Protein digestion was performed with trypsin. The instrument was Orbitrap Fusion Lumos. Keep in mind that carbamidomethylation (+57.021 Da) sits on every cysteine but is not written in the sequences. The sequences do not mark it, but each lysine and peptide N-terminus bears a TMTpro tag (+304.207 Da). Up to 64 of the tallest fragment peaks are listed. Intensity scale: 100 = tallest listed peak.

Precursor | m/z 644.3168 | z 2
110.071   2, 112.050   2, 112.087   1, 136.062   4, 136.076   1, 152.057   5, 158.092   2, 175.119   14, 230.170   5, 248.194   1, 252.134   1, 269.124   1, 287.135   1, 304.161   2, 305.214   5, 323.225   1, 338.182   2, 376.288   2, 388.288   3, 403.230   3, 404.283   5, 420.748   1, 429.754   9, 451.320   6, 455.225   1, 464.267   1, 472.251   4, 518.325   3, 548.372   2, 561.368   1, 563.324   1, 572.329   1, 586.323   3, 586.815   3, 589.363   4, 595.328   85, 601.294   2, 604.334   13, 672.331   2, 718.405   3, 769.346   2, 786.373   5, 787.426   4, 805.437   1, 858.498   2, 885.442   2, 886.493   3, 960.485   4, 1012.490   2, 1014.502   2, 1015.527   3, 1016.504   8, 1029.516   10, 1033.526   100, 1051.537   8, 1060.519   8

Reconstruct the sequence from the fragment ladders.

Taking the precursor at m/z 644.3168 with its charge of 2+, we get a neutral mass of 1286.619 Da.

y ions in order from the C-terminus, measured from water plus a proton (19.018):
y1 175.119: +156.101 = R
y2 304.161: +129.042 = E
y3 403.230: +99.069 = V
MH+ minus the last y ion: 884.40 = a gap of unknown composition

b series, reading in from the N-terminus, initial value a proton (1.007):
b1 404.283: +403.276 = V with the terminal +304.21
b2 518.325: +114.042 = N
b3 589.363: +71.038 = A
b4 718.405: +129.042 = E

From b 718.405, y 403.230 and the neutral mass: 167.00 = S(+79.97)

The sequence assigned to this spectrum is VNAES(ph)VER, and its computed mass is 1286.619 Da.

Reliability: 99%
Explained peaks: 595.328 -> precursor-H3PO4++ | 175.119 -> y1 | 786.373 -> y7-H3PO4 | 305.214 -> tag ion | 404.283 -> b1 | 472.251 -> y4-H3PO4 | 589.363 -> b3 | 787.426 -> b5-H3PO4 | 886.493 -> b6-H3PO4 | 718.405 -> b4 | 403.230 -> y3 | 518.325 -> b2 | 376.288 -> a1 | 672.331 -> y6-H3PO4 | 158.092 -> y1-NH3 | 304.161 -> y2 | 601.294 -> y5-H3PO4 | 112.087 -> Imm-R-NH3 | 287.135 -> y2-NH3 | 561.368 -> a3